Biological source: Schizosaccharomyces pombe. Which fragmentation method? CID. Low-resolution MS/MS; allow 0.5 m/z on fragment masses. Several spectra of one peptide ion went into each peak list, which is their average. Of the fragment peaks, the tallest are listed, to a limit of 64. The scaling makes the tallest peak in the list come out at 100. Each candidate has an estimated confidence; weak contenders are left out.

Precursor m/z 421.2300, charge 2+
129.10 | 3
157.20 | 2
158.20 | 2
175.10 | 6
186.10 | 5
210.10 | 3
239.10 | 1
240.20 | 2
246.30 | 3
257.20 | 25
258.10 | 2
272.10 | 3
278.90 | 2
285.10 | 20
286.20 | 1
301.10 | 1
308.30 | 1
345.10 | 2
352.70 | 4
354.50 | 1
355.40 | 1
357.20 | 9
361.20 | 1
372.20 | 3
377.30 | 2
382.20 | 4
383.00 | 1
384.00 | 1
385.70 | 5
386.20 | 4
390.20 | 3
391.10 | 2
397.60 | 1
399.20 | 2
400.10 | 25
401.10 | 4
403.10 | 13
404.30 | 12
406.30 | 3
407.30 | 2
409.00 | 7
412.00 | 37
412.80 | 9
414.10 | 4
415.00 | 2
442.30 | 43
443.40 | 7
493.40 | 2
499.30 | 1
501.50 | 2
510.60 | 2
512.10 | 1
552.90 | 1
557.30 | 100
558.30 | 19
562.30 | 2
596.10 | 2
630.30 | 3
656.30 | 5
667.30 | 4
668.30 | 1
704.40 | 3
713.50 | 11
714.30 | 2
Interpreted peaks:
| m/z | ion |
|---|---|
| 175.10 | y1 +R |
| 442.30 | y4 +PVA |
| 557.30 | y5 +D |
| 656.30 | y6 +V |
| 713.50 | y7 +G |
| 357.20 | y7++ |
| 385.70 | y8++ +G |
| 129.10 | b2 +AG |
| 186.10 | b3 +G |
| 285.10 | b4 +V |
| 400.10 | b5 +D |
| 667.30 | b8 +PVA |
| 382.20 | b5-H2O |
| 257.20 | a4 |
| 372.20 | a5 |
| 412.00 | p-H2O++ |
| 401.10 | b5 M+1 |
| 443.40 | y4 M+1 |
| 558.30 | y5 M+1 |
| 668.30 | b8 M+1 |
Proposed sequence: AGGVDPVAR
Estimated confidence: near certain, 99%
PTMs: none; Molecular formula: C35H60N12O12; Monoisotopic mass: 840.4454 Da; Cleavages seen: 6 of 8; From protein: Large ribosomal subunit protein mL54 (mrpl37, Q9Y7U8); Organism: Schizosaccharomyces pombe